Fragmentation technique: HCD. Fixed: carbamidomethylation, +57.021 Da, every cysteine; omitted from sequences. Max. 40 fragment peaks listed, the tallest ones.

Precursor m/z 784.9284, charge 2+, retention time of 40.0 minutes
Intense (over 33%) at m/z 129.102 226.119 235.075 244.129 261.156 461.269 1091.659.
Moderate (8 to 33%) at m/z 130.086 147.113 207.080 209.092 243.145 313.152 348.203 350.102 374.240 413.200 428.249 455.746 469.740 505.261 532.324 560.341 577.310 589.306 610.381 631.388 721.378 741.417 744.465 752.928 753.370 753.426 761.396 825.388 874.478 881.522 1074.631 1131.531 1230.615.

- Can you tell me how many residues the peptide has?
  Residues: 14.

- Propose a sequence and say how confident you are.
  1) M[Oxidation]SDKPLHLAVSLNK - 99%

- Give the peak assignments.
  129.102 (y1-H2O) | 261.156 (y2) | 1091.659 (y10) | 244.129 (y2-NH3) | 235.075 (b2) | 461.269 (y4) | 505.261 (b9++) | 753.426 (p-CH4SO++ isotope) | 589.306 (b11-H2O++) | 350.102 (b3) | 752.928 (p-CH4SO++) | 147.113 (y1) | 469.740 (b8++) | 374.240 (y3) | 413.200 (b7++) | 532.324 (internal-PLHLA) | 560.341 (y5) | 881.522 (y8) | 1074.631 (y10-NH3) | 874.478 (b8-CH4SO) | 610.381 (y11++) | 243.145 (y2-H2O) | 744.465 (y7) | 130.086 (y1-NH3) | 825.388 (b7) | 761.396 (b7-CH4SO) | 348.203 (internal-PLH) | 207.080 (a2)